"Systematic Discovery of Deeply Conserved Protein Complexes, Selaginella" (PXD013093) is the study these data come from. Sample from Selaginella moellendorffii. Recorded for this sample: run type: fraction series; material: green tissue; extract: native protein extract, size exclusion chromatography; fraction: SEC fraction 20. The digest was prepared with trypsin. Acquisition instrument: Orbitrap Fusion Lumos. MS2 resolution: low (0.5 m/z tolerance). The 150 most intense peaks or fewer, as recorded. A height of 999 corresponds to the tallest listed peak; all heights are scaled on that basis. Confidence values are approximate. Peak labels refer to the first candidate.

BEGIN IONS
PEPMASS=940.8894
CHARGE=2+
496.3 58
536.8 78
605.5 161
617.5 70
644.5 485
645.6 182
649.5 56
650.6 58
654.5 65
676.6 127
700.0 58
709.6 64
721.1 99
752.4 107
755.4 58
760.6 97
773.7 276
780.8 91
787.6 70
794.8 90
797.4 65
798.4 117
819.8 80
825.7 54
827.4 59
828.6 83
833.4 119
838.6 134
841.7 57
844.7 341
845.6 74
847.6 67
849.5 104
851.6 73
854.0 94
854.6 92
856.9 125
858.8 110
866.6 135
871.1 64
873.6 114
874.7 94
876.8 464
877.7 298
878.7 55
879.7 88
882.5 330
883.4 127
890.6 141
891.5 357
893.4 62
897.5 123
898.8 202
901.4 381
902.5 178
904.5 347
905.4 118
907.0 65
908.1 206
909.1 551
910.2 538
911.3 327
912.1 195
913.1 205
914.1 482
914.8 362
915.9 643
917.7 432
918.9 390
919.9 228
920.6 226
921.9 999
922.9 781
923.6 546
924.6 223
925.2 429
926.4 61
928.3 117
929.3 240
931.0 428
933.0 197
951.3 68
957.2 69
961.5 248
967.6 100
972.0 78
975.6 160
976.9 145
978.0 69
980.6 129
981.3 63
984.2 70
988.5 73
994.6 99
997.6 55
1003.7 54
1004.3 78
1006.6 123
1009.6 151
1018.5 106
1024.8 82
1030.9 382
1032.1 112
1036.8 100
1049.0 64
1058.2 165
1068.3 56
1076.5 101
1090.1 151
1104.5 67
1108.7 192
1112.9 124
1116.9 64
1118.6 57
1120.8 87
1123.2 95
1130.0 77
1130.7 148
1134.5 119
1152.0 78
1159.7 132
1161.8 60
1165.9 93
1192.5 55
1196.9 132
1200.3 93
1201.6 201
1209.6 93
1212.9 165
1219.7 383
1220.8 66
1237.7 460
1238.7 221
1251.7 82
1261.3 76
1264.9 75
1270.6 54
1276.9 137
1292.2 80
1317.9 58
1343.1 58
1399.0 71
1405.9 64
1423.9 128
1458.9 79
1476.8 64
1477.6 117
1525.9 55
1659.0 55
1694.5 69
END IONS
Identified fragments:
605.5,b6
644.5,y6
645.6,y6 13C
752.4,b7
773.7,y7
844.7,y8
845.6,y8 13C
851.6,b8
915.9,y9
1030.9,y10
1108.7,b11
1219.7,b12-H2O
1220.8,b12-H2O 13C
1237.7,b12
1238.7,b12 13C
1276.9,y12
1458.9,b15-H2O
1476.8,b15
Proposed peptide: SDGDTEM[Oxidation]VDAAEPAAEEK - strong
Monoisotopic mass: 1879.7629 Da
Mass error: +0.7 ppm
Intensity explained: 18%
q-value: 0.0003
Residues whose order the peaks leave open: S1-E6, P13-A15, E16-K18